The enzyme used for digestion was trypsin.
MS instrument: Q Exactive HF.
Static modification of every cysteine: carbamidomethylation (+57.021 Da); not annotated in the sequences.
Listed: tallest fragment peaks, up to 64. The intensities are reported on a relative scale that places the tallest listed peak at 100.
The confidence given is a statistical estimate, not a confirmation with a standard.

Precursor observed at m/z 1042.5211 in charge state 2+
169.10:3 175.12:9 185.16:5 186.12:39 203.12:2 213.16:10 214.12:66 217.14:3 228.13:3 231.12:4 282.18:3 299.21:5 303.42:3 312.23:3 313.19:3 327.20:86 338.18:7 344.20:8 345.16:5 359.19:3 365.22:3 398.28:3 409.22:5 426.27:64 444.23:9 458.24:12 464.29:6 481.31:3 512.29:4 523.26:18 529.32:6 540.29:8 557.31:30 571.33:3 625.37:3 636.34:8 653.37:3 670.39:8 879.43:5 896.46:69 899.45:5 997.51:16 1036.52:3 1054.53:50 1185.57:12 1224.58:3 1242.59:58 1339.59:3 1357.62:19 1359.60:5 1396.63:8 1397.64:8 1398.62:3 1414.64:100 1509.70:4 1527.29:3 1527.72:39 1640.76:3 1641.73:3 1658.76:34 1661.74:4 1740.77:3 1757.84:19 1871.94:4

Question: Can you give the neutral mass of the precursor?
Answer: 2083.028 Da, where the mass equals 2 times (m/z − 1.00728).

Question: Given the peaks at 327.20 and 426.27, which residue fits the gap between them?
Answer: The difference is 99.07, which corresponds to valine (V), residue mass 99.07.

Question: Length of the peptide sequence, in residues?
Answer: The peptide is 19 residues long.

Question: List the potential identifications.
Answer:
1) NVIVMIGDGMGTPYINAYR, probability 99%

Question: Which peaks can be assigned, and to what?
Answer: 175.12 (y1); 185.16 (int(VI-CO)); 186.12 (a2); 203.12 (int(VM-CO)); 213.16 (int(VI)); 214.12 (b2); 228.13 (int(IN)); 231.12 (int(VM)); 299.21 (a3); 312.23 (int(VIV)); 327.20 (b3); 338.18 (y2); 344.20 (int(IVM)); 398.28 (a4); 409.22 (y3); 426.27 (b4); 523.26 (y4); 529.32 (a5); 540.29 (b5-NH3); 557.31 (b5); 636.34 (y5); 653.37 (b6-NH3); 670.39 (b6); 896.46 (y7); 997.51 (y8); 1036.52 (y9-H2O); 1054.53 (y9); 1185.57 (y10); 1224.58 (y11-H2O); 1242.59 (y11); 1357.62 (y12); 1396.63 (y13-H2O); 1397.64 (y13-H2O iso1); 1414.64 (y13); 1527.72 (y14); 1640.76 (y15-H2O); 1641.73 (y15-NH3); 1658.76 (y15); 1757.84 (y16)

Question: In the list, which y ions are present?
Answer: y1, y2, y3, y4, y5, y7, y8, y9, y10, y11, y12, y13, y14, y15 and y16.

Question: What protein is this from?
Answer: Alkaline phosphatase 4 (BATR1942_02305, A0ABM5LUH3), residues 48 to 66.

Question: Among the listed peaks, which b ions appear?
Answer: b2, b3, b4, b5 and b6.

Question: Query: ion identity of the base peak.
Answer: The ion y13 gives the peak at m/z 1414.64; it corresponds to the last 13 residues (GDGMGTPYINAYR), charge 1+.